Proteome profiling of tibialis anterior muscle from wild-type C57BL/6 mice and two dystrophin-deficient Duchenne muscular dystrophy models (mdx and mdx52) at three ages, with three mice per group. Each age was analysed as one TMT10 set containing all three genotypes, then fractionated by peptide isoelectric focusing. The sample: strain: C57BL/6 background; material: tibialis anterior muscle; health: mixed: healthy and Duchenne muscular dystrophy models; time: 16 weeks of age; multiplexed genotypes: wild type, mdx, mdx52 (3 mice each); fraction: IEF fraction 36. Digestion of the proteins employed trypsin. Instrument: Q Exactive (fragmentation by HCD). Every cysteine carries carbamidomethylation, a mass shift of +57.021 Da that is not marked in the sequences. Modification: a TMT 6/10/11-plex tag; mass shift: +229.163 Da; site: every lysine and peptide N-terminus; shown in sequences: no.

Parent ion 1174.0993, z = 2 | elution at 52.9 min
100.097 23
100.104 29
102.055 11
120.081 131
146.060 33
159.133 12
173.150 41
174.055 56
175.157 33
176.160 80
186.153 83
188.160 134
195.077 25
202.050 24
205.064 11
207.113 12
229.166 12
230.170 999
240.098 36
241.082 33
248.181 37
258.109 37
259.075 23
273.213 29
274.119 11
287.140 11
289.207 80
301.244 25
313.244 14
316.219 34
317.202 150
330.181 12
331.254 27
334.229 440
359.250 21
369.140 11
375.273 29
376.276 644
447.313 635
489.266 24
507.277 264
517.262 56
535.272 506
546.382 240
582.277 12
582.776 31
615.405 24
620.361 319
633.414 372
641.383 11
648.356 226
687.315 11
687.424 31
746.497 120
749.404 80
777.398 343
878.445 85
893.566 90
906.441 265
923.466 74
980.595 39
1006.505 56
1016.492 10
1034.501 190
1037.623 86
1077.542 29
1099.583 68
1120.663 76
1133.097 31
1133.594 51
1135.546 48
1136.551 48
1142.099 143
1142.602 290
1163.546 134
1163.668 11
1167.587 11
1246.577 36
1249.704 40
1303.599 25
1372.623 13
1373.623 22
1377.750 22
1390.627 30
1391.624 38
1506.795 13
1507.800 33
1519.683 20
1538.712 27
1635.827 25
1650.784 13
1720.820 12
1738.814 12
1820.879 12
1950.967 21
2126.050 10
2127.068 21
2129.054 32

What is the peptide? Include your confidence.
* SW(diox)IEEQEM(ox)GSFLSVAK (fairly confident, 90%)

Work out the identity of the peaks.
230.170 [tag ion] | 376.276 [y1+] | 447.313 [y2+] | 535.272 [b2+] | 633.414 [y4+] | 777.398 [b4+] | 620.361 [a3+] | 1142.602 [p-CH4SO++ iso1] | 906.441 [b5+] | 507.277 [a2+] | 546.382 [y3+] | 648.356 [b3+] | 1034.501 [b6+] | 317.202 [b1+] | 1142.099 [p-CH4SO++] | 1163.546 [b7+] | 120.081 [immonium F] | 746.497 [y5+] | 893.566 [y6+] | 1037.623 [y8+] | 878.445 [a5+] | 749.404 [a4+] | 289.207 [a1+] | 1120.663 [y9-CH4SO+] | 1006.505 [a6+] | 517.262 [b2-H2O+] | 1136.551 [a7+ iso1] | 1135.546 [a7+] | 1249.704 [y10-CH4SO+] | 980.595 [y7+] | 1391.624 [b10-CH4SO+ iso1] | 258.109 [int(EQ)] | 240.098 [int(EQ-H2O)] | 1246.577 [b8-CH4SO+] | 1390.627 [b10-CH4SO+] | 1303.599 [b9-CH4SO+] | 615.405 [y4-H2O+] | 1377.750 [y11-CH4SO+] | 359.250 [y1-NH3+] | 1650.784 [b12-CH4SO+] | 1506.795 [y12-CH4SO+] | 102.055 [immonium E] | 205.064 [int(M(ox)G)] | 1016.492 [b6-H2O+]

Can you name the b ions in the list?
b1, b2, b3, b4, b5, b6 and b7.